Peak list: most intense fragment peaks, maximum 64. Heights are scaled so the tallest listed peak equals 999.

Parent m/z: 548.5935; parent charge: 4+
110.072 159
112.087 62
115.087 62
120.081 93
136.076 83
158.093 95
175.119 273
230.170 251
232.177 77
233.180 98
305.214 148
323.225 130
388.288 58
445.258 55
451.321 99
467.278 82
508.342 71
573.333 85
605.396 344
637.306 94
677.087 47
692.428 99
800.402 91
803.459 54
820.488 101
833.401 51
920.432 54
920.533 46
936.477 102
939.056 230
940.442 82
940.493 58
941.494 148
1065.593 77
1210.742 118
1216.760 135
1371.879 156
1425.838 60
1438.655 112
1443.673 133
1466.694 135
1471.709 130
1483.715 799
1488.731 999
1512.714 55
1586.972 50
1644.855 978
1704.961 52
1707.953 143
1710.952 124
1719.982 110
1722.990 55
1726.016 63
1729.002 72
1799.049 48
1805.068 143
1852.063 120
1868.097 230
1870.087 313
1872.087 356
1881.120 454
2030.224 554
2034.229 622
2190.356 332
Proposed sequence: [TMTpro]-SK[TMTpro]K[TMTpro]DQSPGK[TMTpro] (confidence 90%)
Mods: a TMTpro tag on the N-terminus, a TMTpro tag on K2, a TMTpro tag on K3 and a TMTpro tag on K9
Chemical formula: C72[13C]28H171N17[15N]8O27
Calculated monoisotopic mass: 2190.3478 Da
Precursor mass error: -1.3 ppm
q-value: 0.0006
Protein match: Myosin-7 (MYH7, P12883)
Residues: 205-213
Order taken from the database: S1-D4
Labelled peaks: y3+ = 605.396; b4+ = 1371.879; intact tag = 305.214; y5+ = 820.488; y1+ = 451.321; y4+ = 692.428; y2+ = 508.342; y5-NH3+ = 803.459; b6+ = 1586.972

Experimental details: This sample is of Homo sapiens origin. Digestion: trypsin. The instrument used was Q Exactive HF-X. Note that fragments of known charge are reported as if singly charged.